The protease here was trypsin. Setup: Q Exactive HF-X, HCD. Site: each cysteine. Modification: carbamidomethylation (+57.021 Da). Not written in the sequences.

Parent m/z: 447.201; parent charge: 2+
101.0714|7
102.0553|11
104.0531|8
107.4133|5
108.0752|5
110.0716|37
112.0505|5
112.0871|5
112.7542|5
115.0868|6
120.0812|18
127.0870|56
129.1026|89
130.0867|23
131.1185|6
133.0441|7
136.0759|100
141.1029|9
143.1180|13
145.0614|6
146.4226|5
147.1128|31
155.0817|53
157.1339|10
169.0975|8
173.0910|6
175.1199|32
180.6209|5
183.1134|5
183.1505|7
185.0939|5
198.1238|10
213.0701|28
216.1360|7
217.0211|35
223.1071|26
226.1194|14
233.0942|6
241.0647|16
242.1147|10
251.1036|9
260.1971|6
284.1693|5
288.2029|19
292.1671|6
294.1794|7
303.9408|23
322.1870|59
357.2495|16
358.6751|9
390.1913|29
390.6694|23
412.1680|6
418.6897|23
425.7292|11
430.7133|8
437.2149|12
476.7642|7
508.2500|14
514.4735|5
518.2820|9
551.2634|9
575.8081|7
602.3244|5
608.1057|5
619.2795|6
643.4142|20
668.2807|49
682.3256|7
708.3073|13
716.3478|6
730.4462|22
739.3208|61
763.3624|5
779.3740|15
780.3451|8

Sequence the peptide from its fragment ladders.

The precursor, m/z 447.201 with charge state 2+, has neutral mass 892.387 Da.

Take water plus a proton (19.018) as the start and read the y series from the C-terminus:
y1 175.1199: +156.1021 = R
y2 322.1870: +147.0671 = F
y3 437.2149: +115.0279 = D
y4 508.2500: +71.0351 = A
y5 668.2807: +160.0307 = C(+57.02)
y6 739.3208: +71.0401 = A
From the end of the y ladder to the whole peptide (MH+): 154.07 = possibly G + P (order not shown)

The b series goes from the N-terminus, and its starting value is a proton (1.007):
b2 155.0817: +154.0744 = possibly G + P (order not shown)
b3 226.1194: +71.0377 = A

Combined: [154.0744 Da]ACADFR. These steps give only the mass of each gap.

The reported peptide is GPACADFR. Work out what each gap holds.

154.0744: GP, 154.074 by calculation
Whole peptide: calculated 892.386 Da, measured 892.387.

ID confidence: 0.99
Fragment assignments:
112.0871,immonium R-NH3
120.0812,immonium F
127.0870,a2
133.0441,immonium C(cam)
155.0817,b2
175.1199,y1
198.1238,a3
226.1194,b3
322.1870,y2
418.6897,y7++
437.2149,y3
508.2500,y4
668.2807,y5
739.3208,y6